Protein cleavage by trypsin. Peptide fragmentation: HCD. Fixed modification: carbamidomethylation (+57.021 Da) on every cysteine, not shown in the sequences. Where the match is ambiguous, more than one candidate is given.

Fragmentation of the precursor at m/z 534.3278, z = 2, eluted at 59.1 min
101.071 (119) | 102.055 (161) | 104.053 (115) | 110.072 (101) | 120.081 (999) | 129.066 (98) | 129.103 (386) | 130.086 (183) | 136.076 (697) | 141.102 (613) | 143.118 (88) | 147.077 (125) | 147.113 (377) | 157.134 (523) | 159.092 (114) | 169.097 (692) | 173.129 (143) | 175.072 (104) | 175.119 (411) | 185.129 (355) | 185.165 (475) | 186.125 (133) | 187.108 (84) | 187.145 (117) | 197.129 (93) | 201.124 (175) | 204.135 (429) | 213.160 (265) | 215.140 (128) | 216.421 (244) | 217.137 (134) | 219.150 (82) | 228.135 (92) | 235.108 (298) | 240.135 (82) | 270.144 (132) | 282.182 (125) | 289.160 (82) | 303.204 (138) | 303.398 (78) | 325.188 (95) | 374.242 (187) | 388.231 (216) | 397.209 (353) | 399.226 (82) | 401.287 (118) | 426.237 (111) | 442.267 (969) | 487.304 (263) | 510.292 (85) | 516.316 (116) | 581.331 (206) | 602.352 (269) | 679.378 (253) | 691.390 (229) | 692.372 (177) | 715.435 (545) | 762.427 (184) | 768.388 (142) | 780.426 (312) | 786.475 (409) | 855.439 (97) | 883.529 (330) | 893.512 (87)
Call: IAPALDIAVGK, 99%
Molecular formula: C49H86N12O14
Error: +2.2 ppm
Stretches of unproven order: I1-A2
Peak identities:
147.113 → y1 +K
204.135 → y2 +G
303.204 → y3 +V
374.242 → y4 +A
602.352 → y6 +DI
715.435 → y7 +L
786.475 → y8 +A
883.529 → y9 +P
442.267 → y9^2
185.129 → b2 +IA
282.182 → b3 +P
581.331 → b6 +ALD
129.103 → y1-18
130.086 → y1-17
186.125 → y2-18
187.108 → y2-17
157.134 → a2
228.135 → internal AVG
240.135 → internal APA
397.209 → internal PALD
399.226 → internal DIAV
510.292 → internal PALDI